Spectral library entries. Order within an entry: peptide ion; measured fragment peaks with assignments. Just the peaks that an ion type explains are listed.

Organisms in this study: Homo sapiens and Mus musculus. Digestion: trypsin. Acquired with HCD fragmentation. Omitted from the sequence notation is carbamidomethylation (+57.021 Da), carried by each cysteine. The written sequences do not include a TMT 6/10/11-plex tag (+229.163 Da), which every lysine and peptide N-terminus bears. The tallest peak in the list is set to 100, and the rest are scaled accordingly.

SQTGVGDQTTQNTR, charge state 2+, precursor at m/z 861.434
175.117[26] [y1], 230.113[7] [int(QT)], 230.168[79] [intact tag], 259.138[9] [y2-NH3], 276.166[10] [y2], 289.205[16] [a1]
317.200[44] [b1], 373.181[11] [y3-NH3], 390.207[7] [y3], 417.265[14] [a2], 427.248[5] [b2-H2O], 445.258[38] [b2]
546.306[27] [b3], 603.324[34] [b4], 674.398[17] [a5], 702.394[39] [b5], 720.364[11] [y6], 759.419[8] [b6]
830.408[20] [y7-H2O], 848.416[100] [y7], 852.421[39] [parent-H2O^2], 874.441[86] [b7], 974.498[7] [a8], 1002.493[21] [b8]
1020.463[37] [y9], 1103.542[17] [b9], 1119.532[12] [y10], 1176.551[40] [y11], 1204.600[8] [b10], 1277.599[28] [y12]
1332.654[9] [b11], 1388.626[10] [y13-NH3], 1405.658[10] [y13], 1446.687[7] [b12]
P(correct): 99%

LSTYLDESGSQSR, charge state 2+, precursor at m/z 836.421
136.075[3] [Y immonium], 158.092[7] [y1-NH3], 175.119[28] [y1], 230.170[100] [intact tag], 315.259[12] [a1], 343.254[16] [b1]
430.286[7] [b2], 531.336[8] [b3], 621.296[8] [y6], 666.406[4] [a4], 694.398[10] [b4], 750.338[22] [y7]
807.485[6] [b5], 922.510[11] [b6], 1497.726[4] [b12]
P(correct): 99%

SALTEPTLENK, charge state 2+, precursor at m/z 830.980
181.098[3] [int(PT-H2O)], 199.107[3] [int(PT)], 230.170[100] [intact tag], 289.207[9] [a1], 317.202[27] [b1], 360.245[15] [a2]
376.276[26] [y1], 388.240[40] [b2], 473.327[12] [a3], 490.320[27] [y2], 501.324[43] [b3], 574.376[3] [a4]
584.357[7] [b4-H2O], 602.371[28] [b4], 619.363[14] [y3], 703.419[11] [a5], 713.407[8] [b5-H2O], 731.415[48] [b5]
732.439[14] [y4], 821.972[9] [parent-H2O^2], 828.474[5] [b6], 833.500[4] [y5], 911.505[4] [b7-H2O], 929.515[6] [b7]
930.547[60] [y6], 1014.605[3] [a8], 1042.593[4] [b8], 1059.592[7] [y7], 1160.635[14] [y8], 1171.649[8] [b9]
1273.734[5] [y9], 1344.758[5] [y10]
P(correct): 99%

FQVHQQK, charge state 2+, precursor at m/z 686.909
110.071[6] [H immonium], 120.080[3] [F immonium], 230.170[100] [intact tag], 266.125[8] [int(HQ)], 349.243[17] [a1], 365.194[4] [int(QVH)]
376.275[30] [y1], 377.238[36] [b1], 385.229[8] [y4^2], 477.301[16] [a2], 487.310[5] [y2-NH3], 490.280[3] [y6-NH3^2]
493.250[3] [int(QVHQ)], 504.333[36] [y2], 505.297[70] [b2], 576.370[20] [a3], 604.364[39] [b3], 615.360[13] [y3-NH3]
632.392[35] [y3], 713.426[14] [a4], 741.422[27] [b4], 769.449[42] [y4], 868.514[13] [y5], 869.484[18] [b5]
979.552[5] [y6-NH3], 996.569[9] [y6], 997.542[7] [b6]
P(correct): 99%

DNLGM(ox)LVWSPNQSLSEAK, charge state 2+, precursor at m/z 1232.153
230.169[89] [intact tag], 345.196[46] [b1], 376.274[59] [y1], 431.245[24] [a2], 447.311[67] [y2], 459.240[33] [b2]
544.323[36] [a3], 572.324[25] [b3], 629.339[42] [b4], 663.387[52] [y4], 712.382[61] [b5-CH4SO], 825.460[61] [b6-CH4SO]
863.497[37] [y6], 889.466[29] [b6], 924.530[89] [b7-CH4SO], 988.535[32] [b7], 1110.616[32] [b8-CH4SO], 1197.644[51] [b9-CH4SO]
1200.145[73] [parent-CH4SO^2], 1202.652[100] [y9], 1289.686[75] [y10], 1475.750[52] [y11]
P(correct): 99%